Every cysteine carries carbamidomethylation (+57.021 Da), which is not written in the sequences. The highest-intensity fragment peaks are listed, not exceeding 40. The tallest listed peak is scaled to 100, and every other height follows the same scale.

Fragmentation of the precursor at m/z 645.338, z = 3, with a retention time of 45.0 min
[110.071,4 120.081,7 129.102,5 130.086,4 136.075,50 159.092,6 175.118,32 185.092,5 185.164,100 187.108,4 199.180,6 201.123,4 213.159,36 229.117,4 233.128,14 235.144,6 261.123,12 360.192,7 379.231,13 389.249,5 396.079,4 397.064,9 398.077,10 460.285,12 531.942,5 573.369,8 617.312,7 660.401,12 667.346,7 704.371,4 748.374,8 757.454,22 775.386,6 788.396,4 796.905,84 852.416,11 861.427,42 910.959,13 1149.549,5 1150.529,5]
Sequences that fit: unknown

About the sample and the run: The sample was obtained from Saccharomycopsis capsularis. Cells scraped from YPD agar; Preomics iST lysis, LysC/trypsin digestion, optional iST column fractionation; C18 nanoLC (60 min for fractions, 180 min for whole lysate) on Q Exactive, DDA top-12 HCD. Conditions of this sample: strain: CBS7262; material: cells; time: vegetative growth, 3 days; medium: YPD agar. The proteins underwent trypsin digestion. Spectra were acquired by HCD fragmentation; the instrument was Q Exactive.